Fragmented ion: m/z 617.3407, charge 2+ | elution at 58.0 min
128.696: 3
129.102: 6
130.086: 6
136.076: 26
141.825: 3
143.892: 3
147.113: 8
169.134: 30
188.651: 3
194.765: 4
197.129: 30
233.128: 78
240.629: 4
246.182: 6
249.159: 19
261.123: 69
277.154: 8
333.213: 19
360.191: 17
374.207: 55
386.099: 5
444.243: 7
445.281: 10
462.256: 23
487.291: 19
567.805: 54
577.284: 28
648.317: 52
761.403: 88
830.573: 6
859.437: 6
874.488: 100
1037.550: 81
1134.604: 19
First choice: VPYLLADESVK 0.99
Modifications: none | Elemental formula: C57H92N12O18 | Intensity explained: 95% | Bond coverage: 10 of 10 | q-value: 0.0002 | Observed mass: 1232.667 Da
Marked peaks: {"874.488": "y8", "761.403": "y7", "1037.550": "y9", "233.128": "internal PY-CO", "261.123": "internal PY", "374.207": "internal PYL", "567.805": "y10++", "648.317": "y6", "169.134": "a2", "197.129": "b2", "577.284": "y5", "136.076": "imm(Y)", "462.256": "y4", "249.159": "internal YL-CO", "487.291": "internal PYLL", "1134.604": "y10", "333.213": "y3", "360.191": "b3", "277.154": "internal YL", "147.113": "y1", "444.243": "y4-H2O", "129.102": "y1-H2O", "130.086": "y1-NH3", "246.182": "y2"}

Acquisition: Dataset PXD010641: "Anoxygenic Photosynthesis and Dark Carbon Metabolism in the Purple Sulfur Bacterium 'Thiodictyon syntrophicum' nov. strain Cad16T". Sample organism: Candidatus Thiodictyon syntrophicum str. Cad16. Sample conditions: strain: Cad16T; genome: GCA_002813775.1; material: cells from in situ dialysis bag culture; medium: autotrophic Pfennig's medium II; setting: Lake Cadagno chemocline, in situ. Proteolysis was carried out with trypsin. Fragmentation was carried out by HCD, with Q Exactive as the instrument.